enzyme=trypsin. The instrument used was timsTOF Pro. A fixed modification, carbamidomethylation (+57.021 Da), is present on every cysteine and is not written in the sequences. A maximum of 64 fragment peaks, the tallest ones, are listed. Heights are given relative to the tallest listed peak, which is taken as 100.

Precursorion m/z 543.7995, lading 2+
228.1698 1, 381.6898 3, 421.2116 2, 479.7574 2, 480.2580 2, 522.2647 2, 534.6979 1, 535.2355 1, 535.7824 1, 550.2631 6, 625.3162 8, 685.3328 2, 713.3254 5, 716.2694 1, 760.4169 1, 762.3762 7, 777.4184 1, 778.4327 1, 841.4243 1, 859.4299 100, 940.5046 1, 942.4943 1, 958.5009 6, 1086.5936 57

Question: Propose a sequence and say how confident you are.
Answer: KVPHSEVYK (high)

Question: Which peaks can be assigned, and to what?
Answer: 625.3162 y5, 762.3762 y6, 381.6898 y6^2+, 859.4299 y7, 958.5009 y8, 479.7574 y8^2+, 228.1698 b2, 777.4184 b7, 940.5046 b8, 841.4243 y7-H2O, 421.2116 y7-H2O^2+, 1086.5936 precursor, 550.2631 int(PHSEV), 713.3254 int(PHSEVY), 480.2580 y8^2+ M+1

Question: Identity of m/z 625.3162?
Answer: The m/z 625.3162 peak is y5, meaning the last 5 residues (SEVYK), charge 1+.

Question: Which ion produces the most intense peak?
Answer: m/z 859.4299 represents y7, namely the last 7 residues (PHSEVYK), charge 1+.

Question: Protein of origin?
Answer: Complement factor H (LOC110524788, A0A8C7PFF8, Oncorhynchus mykiss), residues 500 to 508; number of other genes with the same peptide: 5.

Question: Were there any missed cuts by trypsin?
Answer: 1, on the C-terminal side of K1.